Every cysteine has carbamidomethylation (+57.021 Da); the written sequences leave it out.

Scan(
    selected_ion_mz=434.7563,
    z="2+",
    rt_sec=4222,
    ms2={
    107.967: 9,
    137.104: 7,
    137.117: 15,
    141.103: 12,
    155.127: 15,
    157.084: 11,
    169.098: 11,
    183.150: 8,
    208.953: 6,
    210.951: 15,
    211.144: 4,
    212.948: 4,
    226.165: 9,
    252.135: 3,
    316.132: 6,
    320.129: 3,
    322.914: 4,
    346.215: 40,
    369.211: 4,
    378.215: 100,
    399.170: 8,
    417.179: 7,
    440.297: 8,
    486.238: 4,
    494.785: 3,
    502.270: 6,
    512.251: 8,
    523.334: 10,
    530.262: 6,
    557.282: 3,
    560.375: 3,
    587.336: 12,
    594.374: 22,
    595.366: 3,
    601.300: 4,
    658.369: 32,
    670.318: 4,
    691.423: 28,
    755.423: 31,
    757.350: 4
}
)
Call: IPAM[Oxidation]TIAK[Label:13C(6)15N(2)] 99%
PTMs: oxidation on M4 and a heavy SILAC label on K8; Calculated monoisotopic mass: 867.4979 Da; Precursor mass error: +0.1 ppm; Intensity explained: 81%; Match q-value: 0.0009; Protein match: 60 kDa heat shock protein, mitochondrial (HSPD1, P10809); Position in protein: 474-481; Species: Homo sapiens; Measured neutral mass: 867.498 Da
Peak identities: 137.117 y1-18, 141.103 PA-28 internal, 155.127 y1, 169.098 PA internal, 183.150 a2, 211.144 b2, 226.165 y2, 316.132 PAM[Oxidation] internal, 320.129 AM[Oxidation]T internal, 346.215 y7-64^2+, 369.211 y7-18^2+, 378.215 y7^2+, 417.179 PAM[Oxidation]T internal, 440.297 y4, 502.270 a5, 512.251 b5-18, 523.334 y5-64, 530.262 b5, 587.336 y5, 594.374 y6-64, 601.300 PAM[Oxidation]TIA internal, 658.369 y6, 691.423 y7-64, 755.423 y7

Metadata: Taxon: Homo sapiens. Conditions of this sample: strain: SNU-5; material: cells; health: stomach cancer; fraction: fraction 7. The peptides come from proteins digested with trypsin. MS instrument: Q Exactive | fragmentation: HCD.